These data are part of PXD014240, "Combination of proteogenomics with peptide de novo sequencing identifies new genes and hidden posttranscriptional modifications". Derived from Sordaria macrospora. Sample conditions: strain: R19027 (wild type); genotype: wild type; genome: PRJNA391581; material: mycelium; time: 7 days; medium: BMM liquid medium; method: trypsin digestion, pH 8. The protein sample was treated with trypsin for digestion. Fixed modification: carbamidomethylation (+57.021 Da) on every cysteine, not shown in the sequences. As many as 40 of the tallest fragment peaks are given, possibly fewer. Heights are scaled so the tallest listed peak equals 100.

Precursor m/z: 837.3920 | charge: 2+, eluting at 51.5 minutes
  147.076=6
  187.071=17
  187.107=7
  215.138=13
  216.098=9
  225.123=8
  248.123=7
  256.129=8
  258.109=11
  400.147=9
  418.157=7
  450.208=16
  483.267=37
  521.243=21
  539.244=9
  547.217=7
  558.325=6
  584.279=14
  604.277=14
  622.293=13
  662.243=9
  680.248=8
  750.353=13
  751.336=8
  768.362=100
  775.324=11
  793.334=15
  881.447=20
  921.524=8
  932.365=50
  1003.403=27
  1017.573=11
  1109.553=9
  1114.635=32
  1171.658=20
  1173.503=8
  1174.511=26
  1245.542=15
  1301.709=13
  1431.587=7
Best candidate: SGASDFDLIPSHQATQ
Probability correct: 99%
Mods: none | Chemical formula: C71H108N20O27 | Monoisotopic mass: 1672.7693 Da | Share of listed intensity explained: 47% | Bond coverage: 9 of 15 | Taxon: Sordaria macrospora | Precursor neutral mass: 1672.769 Da | Cleavage: one end was not made by the enzyme
Peak labels:
y1	147.076
y2	248.123
y5	584.279
y7	768.362
y8	881.447
y10	1109.553
b3	216.098
b5	418.157
b7	680.248
b8	793.334
y7-H2O	750.353
y7-NH3	751.336
b5-H2O	400.147
b6-H2O	547.217
b7-H2O	662.243
b8-H2O	775.324
PSHQ internal	450.208
PSHQA internal	521.243
PSHQAT internal	622.293